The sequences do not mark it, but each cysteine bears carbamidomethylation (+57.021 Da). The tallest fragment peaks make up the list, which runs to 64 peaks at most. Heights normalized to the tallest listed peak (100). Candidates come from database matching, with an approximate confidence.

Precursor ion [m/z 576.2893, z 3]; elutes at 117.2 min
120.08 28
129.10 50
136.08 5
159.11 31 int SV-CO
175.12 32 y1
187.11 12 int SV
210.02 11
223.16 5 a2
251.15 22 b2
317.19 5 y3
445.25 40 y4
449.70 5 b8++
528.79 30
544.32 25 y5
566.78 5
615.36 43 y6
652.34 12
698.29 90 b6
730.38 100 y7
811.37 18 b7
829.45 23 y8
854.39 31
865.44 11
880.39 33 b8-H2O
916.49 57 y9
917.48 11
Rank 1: HITACDISVDAVQAAR
Certainty: 0.99
Formula: C71H119N23O25S | Monoisotopic mass: 1725.8468 Da | Mass error: -0.4 ppm | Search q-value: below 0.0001 | From protein: Methyltransferase domain-containing protein (PP_3777, Q88GE7) | Protein positions: 83-98 | Species: Pseudomonas putida | Neutral mass: 1725.846 Da

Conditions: Sample source (organism): Pseudomonas putida KT2440. Experimental condition: strain: PaW85 (KT2440 isogenic); material: whole cells; genotype: rluA deletion; medium: M9 glucose + casamino acids; time: mid-log phase. Digestion of the proteins employed trypsin. Which instrument? LTQ Orbitrap XL.